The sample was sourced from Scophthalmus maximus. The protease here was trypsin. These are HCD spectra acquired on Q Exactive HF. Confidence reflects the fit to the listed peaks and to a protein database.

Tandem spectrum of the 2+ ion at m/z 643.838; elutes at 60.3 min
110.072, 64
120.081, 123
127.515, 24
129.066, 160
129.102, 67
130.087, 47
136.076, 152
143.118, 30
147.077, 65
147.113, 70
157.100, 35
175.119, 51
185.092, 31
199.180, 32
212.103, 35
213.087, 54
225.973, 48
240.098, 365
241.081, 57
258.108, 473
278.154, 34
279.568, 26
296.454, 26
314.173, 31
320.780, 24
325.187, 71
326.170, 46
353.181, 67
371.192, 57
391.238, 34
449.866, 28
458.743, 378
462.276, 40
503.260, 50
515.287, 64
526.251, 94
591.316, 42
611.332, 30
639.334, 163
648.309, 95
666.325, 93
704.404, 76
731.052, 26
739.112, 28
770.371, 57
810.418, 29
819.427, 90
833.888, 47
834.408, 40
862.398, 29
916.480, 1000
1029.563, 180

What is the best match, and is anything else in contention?
1. EQLPDIEALMK, probability 99%

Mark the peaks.
m/z 147.113: y1 +K
m/z 278.154: y2 +M
m/z 391.238: y3 +L
m/z 462.276: y4 +A
m/z 591.316: y5 +E
m/z 704.404: y6 +I
m/z 819.427: y7 +D
m/z 916.480: y8 +P
m/z 458.743: y8++
m/z 1029.563: y9 +L
m/z 515.287: y9++
m/z 258.108: b2 +EQ
m/z 371.192: b3 +L
m/z 129.102: y1-H2O
m/z 130.087: y1-NH3
m/z 240.098: b2-H2O
m/z 241.081: b2-NH3
m/z 353.181: b3-H2O
m/z 185.092: int. PD-CO
m/z 213.087: int. PD
m/z 326.170: int. LPD
m/z 526.251: int. PDIEA
m/z 639.334: int. PDIEAL
Probable second peptide in the scan: LAEM[Oxidation]LHVPVFLYGEAAR [z=3] - y1 175.119, b3 314.173, y5 503.260, y6 666.325, b7 810.418